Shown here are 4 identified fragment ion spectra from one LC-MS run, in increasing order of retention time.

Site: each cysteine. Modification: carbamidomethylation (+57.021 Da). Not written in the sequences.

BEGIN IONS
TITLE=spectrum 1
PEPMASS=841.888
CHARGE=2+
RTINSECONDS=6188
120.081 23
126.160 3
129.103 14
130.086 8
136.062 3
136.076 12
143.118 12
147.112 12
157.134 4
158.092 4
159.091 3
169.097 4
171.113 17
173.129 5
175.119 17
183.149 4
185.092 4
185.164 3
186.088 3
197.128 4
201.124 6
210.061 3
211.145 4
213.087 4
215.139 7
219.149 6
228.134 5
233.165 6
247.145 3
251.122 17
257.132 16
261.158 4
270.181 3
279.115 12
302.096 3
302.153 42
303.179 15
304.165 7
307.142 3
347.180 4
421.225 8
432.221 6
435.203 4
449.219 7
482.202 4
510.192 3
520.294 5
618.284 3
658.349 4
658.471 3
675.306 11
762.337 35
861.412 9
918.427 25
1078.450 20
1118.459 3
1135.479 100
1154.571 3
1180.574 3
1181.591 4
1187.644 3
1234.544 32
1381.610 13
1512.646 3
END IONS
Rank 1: GIMFVGCGVSGGEEGAR, probability 99%
Theoretical neutral mass: 1681.7552 Da
Fragment annotation: {"y12": 1135.479, "b3": 302.153, "y8": 762.337, "y13": 1234.544, "y10": 918.427, "Imm-F": 120.081, "y11": 1078.450, "b2": 171.113, "y1": 175.119, "internal MF-CO": 251.122, "y3": 303.179, "y14": 1381.610, "a2": 143.118, "internal MF": 279.115, "y7": 675.306, "y9": 861.412, "a4": 421.225, "internal FVG": 304.165, "b4": 449.219, "internal FV-CO": 219.149, "y4": 432.221, "internal MFVG": 435.203, "y1-NH3": 158.092, "internal FV": 247.145, "y6": 618.284, "y12-NH3": 1118.459, "y15": 1512.646}

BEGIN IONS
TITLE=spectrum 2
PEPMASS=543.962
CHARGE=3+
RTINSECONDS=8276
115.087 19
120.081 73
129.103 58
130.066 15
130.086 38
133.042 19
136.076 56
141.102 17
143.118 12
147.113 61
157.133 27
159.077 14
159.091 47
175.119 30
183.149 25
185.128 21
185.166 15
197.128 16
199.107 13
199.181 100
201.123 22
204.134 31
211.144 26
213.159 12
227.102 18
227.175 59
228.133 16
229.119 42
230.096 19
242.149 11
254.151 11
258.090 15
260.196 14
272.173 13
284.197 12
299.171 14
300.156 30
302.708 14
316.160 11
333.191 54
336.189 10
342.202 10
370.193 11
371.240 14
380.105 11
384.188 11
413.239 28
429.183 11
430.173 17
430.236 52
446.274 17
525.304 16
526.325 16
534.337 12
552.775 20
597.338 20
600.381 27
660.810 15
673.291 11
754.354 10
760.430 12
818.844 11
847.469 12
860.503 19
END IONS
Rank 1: ILLDAPCSGTGVIWK, probability 99%
Theoretical neutral mass: 1628.8596 Da
Fragment annotation: {"a2": 199.181, "y1": 147.113, "b2": 227.175, "y1-H2O": 129.103, "y2": 333.191, "Imm-W": 159.091, "y1-NH3": 130.086, "internal LDA": 300.156, "internal LLDA": 413.239, "y10^2+": 552.775, "Imm-C(cam)": 133.042, "y3": 446.274, "b5": 526.325, "y8": 847.469, "y7": 760.430, "y2-NH3": 316.160, "internal LLD": 342.202}

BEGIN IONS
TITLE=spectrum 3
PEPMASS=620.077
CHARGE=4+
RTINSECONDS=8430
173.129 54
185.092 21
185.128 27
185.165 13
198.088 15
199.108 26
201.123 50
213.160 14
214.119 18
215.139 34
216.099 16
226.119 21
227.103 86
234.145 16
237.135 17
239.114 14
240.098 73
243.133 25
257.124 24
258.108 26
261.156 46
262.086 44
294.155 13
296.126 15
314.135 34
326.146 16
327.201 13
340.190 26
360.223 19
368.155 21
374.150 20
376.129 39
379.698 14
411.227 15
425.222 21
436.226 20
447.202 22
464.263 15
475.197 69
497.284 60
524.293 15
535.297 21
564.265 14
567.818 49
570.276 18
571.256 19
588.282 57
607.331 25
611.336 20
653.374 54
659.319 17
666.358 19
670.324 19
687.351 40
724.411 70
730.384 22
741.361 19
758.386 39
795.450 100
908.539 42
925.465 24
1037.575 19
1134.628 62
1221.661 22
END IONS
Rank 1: TCNVLVALEQQSPEIAAGVHVNK, probability 99%
Theoretical neutral mass: 2476.2744 Da
Fragment annotation: {"y8": 795.450, "internal PE": 227.103, "internal EQ-H2O": 240.098, "y7": 724.411, "b4": 475.197, "y11": 1134.628, "y4": 497.284, "b5": 588.282, "y6": 653.374, "y11^2+": 567.818, "y2": 261.156, "b2": 262.086, "y9": 908.539, "b6": 687.351, "b7": 758.386, "b3": 376.129, "internal SPE": 314.135, "internal LE-CO": 215.139, "internal AL": 185.128, "internal EQ": 258.108, "internal PEI": 340.190, "internal PE-CO": 199.108, "internal LE": 243.133, "internal QQ": 257.124, "a4": 447.202, "y12": 1221.661, "y14-H2O^2+": 730.384, "internal SP": 185.092, "y12^2+": 611.336, "internal CNV": 374.150, "y3": 360.223, "y10": 1037.575, "y13-H2O^2+": 666.358, "b7-NH3": 741.361, "b5-NH3": 571.256, "b6-NH3": 670.324, "internal NV": 214.119, "b5-H2O": 570.276, "internal VH": 237.135, "internal QS": 216.099, "internal QS-H2O": 198.088, "internal SPE-H2O": 296.126, "internal PEIA": 411.227, "internal VL": 213.160, "internal NVL": 327.201, "internal VL-CO": 185.165, "internal GVH": 294.155}

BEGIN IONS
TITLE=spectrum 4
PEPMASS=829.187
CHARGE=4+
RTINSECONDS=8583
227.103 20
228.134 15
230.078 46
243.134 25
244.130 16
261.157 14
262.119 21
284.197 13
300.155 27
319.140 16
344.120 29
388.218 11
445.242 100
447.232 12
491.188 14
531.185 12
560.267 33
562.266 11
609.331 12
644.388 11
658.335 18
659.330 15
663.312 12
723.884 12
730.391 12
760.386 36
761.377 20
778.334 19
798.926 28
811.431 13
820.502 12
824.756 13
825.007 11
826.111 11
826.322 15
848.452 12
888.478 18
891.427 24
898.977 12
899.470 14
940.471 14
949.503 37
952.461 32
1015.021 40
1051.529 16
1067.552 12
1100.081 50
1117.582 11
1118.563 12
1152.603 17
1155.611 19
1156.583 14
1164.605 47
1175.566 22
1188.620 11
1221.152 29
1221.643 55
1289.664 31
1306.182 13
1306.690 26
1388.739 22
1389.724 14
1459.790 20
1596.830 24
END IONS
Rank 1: VINDNFGIIEGLMTTVHAVTATQKTVDGPSGK, probability 99%
Theoretical neutral mass: 3312.7024 Da
Fragment annotation: {"y5": 445.242, "y22^2+": 1100.081, "y23^2+": 1164.605, "internal ND": 230.078, "y20^2+": 1015.021, "y19^2+": 949.503, "y8": 760.386, "y6": 560.267, "y13": 1289.664, "y24^2+": 1221.152, "internal NDN": 344.120, "y16^2+": 798.926, "internal IEG": 300.155, "y26^2+ 13C": 1306.690, "internal IE": 243.134, "y16": 1596.830, "y14": 1388.739, "internal NF": 262.119, "y15": 1459.790, "y9": 888.478, "internal NFG": 319.140, "y7": 659.330, "internal IN": 228.134, "y18^2+ 13C": 899.470, "internal NDNF": 491.188, "internal GII": 284.197, "y26^2+": 1306.182, "y15^2+": 730.391, "y17^2+": 848.452, "y18^2+": 898.977, "y11": 1117.582, "y4": 388.218, "y12": 1188.620}

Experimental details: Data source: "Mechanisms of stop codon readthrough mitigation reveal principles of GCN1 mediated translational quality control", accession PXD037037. Species in the dataset: Caenorhabditis elegans and Homo sapiens. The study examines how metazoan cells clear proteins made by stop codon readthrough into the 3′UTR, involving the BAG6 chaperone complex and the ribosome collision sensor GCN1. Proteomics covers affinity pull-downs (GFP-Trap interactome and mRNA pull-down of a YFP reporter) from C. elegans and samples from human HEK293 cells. Protease: trypsin. Spectra from Q Exactive HF, fragmentation method HCD.